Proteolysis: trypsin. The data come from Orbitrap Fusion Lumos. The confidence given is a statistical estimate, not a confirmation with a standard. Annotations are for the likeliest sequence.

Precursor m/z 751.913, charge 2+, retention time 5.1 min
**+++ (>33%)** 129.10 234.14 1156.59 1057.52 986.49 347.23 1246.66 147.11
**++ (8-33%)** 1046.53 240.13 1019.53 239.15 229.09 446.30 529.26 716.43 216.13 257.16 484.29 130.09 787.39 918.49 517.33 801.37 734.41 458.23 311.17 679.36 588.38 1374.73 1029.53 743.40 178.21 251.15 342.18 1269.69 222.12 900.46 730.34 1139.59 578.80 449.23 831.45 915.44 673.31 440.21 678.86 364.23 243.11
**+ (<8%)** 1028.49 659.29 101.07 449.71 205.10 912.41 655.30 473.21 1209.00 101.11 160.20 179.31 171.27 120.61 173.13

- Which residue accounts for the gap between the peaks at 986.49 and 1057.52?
  The gap is 71.03, which matches alanine (A), residue mass 71.04.

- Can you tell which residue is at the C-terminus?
  Lysine [K].

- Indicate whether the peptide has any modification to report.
  No.

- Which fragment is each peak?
  - 147.11: y1+ +K
- 234.14: y2+ +S
- 347.23: y3+ +I
- 446.30: y4+ +V
- 517.33: y5+ +A
- 588.38: y6+ +A
- 716.43: y7+ +Q
- 831.45: y8+ +D
- 918.49: y9+ +S
- 1019.53: y10+ +T
- 1246.66: y13+ +GGI
- 1374.73: y14+ +Q
- 257.16: b2+ +KQ
- 484.29: b5+ +GGI
- 787.39: b8+ +TSD
- 915.44: b9+ +Q
- 458.23: b9++
- 986.49: b10+ +A
- 1057.52: b11+ +A
- 529.26: b11++
- 1156.59: b12+ +V
- 578.80: b12++
- 1269.69: b13+ +I
- 678.86: b14++ +S
- 129.10: y1-H2O+
- 130.09: y1-NH3+
- 216.13: y2-H2O+
- 239.15: b2-H2O+
- 240.13: b2-NH3+
- 449.23: b9-H2O++
- 449.71: b9-NH3++
- 101.11: a1+
- 1029.53: a11+
- 743.40: precursor-NH3++
- 243.11: QGG internal
- 101.07: immonium Q
- 679.36: b14++ iso1

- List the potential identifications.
  - KQGGITSDQAAVISK | 99%

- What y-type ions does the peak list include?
  y1, y2, y3, y4, y5, y6, y7, y8, y9, y10, y13 and y14.

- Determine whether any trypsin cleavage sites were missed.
  Cleavage was missed after K1, for a total of 1.

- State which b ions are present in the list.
  b2, b5, b8, b9, b10, b11, b12, b13 and b14.

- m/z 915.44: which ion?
  The signal at m/z 915.44 corresponds to b9+, namely the first 9 residues (KQGGITSDQ), charge 1+.